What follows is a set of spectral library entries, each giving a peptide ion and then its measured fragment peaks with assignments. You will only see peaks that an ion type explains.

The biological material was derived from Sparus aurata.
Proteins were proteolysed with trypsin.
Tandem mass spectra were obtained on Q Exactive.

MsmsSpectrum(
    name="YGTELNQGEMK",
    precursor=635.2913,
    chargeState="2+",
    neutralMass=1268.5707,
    x=[101.07,102.05,129.10,130.09,136.07,147.11,159.08,193.10,203.10,213.09,221.09,231.10,278.15,304.13,322.14,433.17,464.21,544.75,592.27,706.31,819.40,948.44,1049.49,1106.50],
    relInt=[10,10,31,11,100,28,8,7,6,7,16,9,13,8,8,6,14,5,5,22,27,11,6,12],
    label=["Imm-Q","Imm-E","y1-H2O+","y1-NH3+","Imm-Y","y1+","int GT","a2+","int TE-CO","int TE-H2O","b2+","int TE","y2+","b3-H2O+","b3+","b4-H2O+","y4+","y10-H2O++","y5+","y6+","y7+","y8+","y9+","y10+"]
)
P(correct): 0.99

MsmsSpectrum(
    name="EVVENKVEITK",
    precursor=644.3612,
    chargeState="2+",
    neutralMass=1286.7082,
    x=[101.11,102.06,129.10,130.09,147.11,201.12,211.11,229.12,230.15,243.14,244.09,248.16,310.18,328.18,343.16,361.24,471.26,472.27,480.77,490.29,530.31,589.35,635.35,635.86,699.36,717.45,780.43,831.49,909.46,960.54],
    relInt=[6,23,43,31,46,100,14,69,12,7,5,41,10,5,7,15,7,5,5,14,24,14,19,22,13,7,5,23,5,29],
    label=["Imm-K","a1+","y1-H2O+","y1-NH3+","y1+","a2+","b2-H2O+","b2+","y2-H2O+","int NK","int EN","y2+","b3-H2O+","b3+","int VEN","y3+","int VENK","y4-H2O+","y8++","y4+","y9++","y5+","p-H2O++","p-H2O++ isotope","b6+","y6+","b7-H2O+","y7+","b8-H2O+","y8+"]
)
P(correct): 0.99